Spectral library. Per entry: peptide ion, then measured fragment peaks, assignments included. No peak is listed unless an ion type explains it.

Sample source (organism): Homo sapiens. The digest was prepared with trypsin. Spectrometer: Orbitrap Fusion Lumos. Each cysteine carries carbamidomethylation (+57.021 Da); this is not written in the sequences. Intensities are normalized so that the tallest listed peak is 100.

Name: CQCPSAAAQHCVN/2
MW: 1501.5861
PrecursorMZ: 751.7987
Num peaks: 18
133.042 34 a1
260.107 6 int CV
271.085 7 b2-18
272.069 20 b2-17
289.095 92 b2
298.097 7 int HC
397.162 9 int HCV
421.129 12 a3
432.101 8 b3-17
449.126 62 b3
529.217 30 y4
728.313 13 y6
799.348 19 y7
957.417 16 y9
1037.439 15 y10-17
1054.469 100 y10
1197.480 16 y11-17
1214.504 32 y11
Posterior probability: 99%

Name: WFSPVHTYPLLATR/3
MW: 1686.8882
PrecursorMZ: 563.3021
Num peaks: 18
158.091 9 y1-17
159.091 64 imm(W)
175.118 31 y1
306.158 38 a2
335.717 15 y6^2+
347.205 12 y3
460.288 25 y4
527.297 30 y9-18^2+
536.300 34 y9^2+
625.355 14 y11-18^2+
634.363 25 y11^2+
668.874 12 y12-18^2+
670.424 100 y6
677.876 29 y12^2+
751.406 26 y13^2+
833.490 53 y7
934.536 69 y8
1071.594 35 y9
Posterior probability: 99%

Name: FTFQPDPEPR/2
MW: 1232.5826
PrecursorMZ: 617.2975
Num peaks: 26
120.080 35 imm(F)
175.118 3 y1
185.092 2 int PD-28
213.087 2 int PD
221.128 22 a2
231.113 13 b2-18
249.123 19 b2
255.146 3 y2-17
272.172 27 y2
276.134 21 int FQ
355.677 3 y6^2+
377.182 4 int TFQ
378.182 14 b3-18
410.701 4 y7-18^2+
411.197 2 y7-17^2+
498.268 100 y4
506.240 2 b4-18
524.250 4 b4
613.291 2 y5
710.348 66 y6
820.400 2 y7-18
821.383 9 y7-17
838.407 10 y7
968.449 2 y8-17
985.476 15 y8
1086.526 3 y9
Posterior probability: 99%